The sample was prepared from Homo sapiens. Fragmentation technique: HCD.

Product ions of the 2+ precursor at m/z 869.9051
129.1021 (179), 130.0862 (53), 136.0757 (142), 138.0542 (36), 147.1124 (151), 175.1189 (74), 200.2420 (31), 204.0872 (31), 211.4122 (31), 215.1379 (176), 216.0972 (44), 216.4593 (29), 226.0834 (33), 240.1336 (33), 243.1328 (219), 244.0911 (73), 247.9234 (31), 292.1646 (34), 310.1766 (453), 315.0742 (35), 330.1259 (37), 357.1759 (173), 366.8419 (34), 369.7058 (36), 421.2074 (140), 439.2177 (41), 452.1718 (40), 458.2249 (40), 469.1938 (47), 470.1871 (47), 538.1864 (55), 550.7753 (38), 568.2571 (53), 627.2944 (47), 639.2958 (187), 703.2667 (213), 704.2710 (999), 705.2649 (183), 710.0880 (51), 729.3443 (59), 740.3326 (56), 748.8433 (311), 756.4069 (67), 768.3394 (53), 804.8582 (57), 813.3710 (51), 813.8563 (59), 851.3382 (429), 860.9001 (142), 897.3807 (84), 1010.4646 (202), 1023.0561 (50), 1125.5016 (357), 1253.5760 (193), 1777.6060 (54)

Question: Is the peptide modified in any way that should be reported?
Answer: No modification to report.

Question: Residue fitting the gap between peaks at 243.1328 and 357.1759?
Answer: It works out to 114.0431, which fits asparagine (N) (residue mass 114.0429).

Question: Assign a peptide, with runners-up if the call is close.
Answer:
1. LENEKDLEEAEEYK [confident]

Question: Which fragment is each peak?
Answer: y1-H2O at 129.1021 | y1-NH3 at 130.0862 | Y immonium at 136.0757 | y1 at 147.1124 | a2 at 215.1379 | int EN-CO at 216.0972 | int EN-H2O at 226.0834 | b2 at 243.1328 | int EN at 244.0911 | y2-H2O at 292.1646 | y2 at 310.1766 | int EEA at 330.1259 | b3 at 357.1759 | y3-H2O at 421.2074 | y3 at 439.2177 | b4-NH3 at 469.1938 | y4 at 568.2571 | y10 2+ at 627.2944 | y5 at 639.2958 | b6 at 729.3443 | y12-NH3 2+ at 740.3326 | y12 2+ at 748.8433 | y6 at 768.3394 | y13-NH3 2+ at 804.8582 | y13 2+ at 813.3710 | parent-H2O 2+ at 860.9001 | y7 at 897.3807 | y8 at 1010.4646 | y9 at 1125.5016 | y10 at 1253.5760

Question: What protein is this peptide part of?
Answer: Tubulin-specific chaperone A (TBCA, O75347), residues 82 to 95.